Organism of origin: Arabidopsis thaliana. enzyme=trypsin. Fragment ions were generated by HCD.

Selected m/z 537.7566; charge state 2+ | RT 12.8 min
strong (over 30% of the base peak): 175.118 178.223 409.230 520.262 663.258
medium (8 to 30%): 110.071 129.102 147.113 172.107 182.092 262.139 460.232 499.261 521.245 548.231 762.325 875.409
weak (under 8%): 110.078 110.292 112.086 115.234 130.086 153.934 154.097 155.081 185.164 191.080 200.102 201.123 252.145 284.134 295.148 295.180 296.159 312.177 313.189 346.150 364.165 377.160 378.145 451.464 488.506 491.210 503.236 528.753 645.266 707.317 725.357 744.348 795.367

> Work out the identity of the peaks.
147.11 [y(1)], 262.14 [y(2)], 491.21 [y(5)], 548.23 [y(6)], 663.26 [y(7)], 762.33 [y(8)], 875.41 [y(9)], 200.10 [b(2)], 313.19 [b(3)], 129.10 [y(1)-H2O], 130.09 [y(1)-NH3], 182.09 [b(2)-H2O], 295.18 [b(3)-H2O], 296.16 [b(3)-NH3], 795.37 [b(9)-H2O], 172.11 [a(2)], 528.75 [prec-H2O++]

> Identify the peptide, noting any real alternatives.
QAIVDGGGDDK 99%

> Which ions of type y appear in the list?
y1, y2, y5, y6, y7, y8 and y9.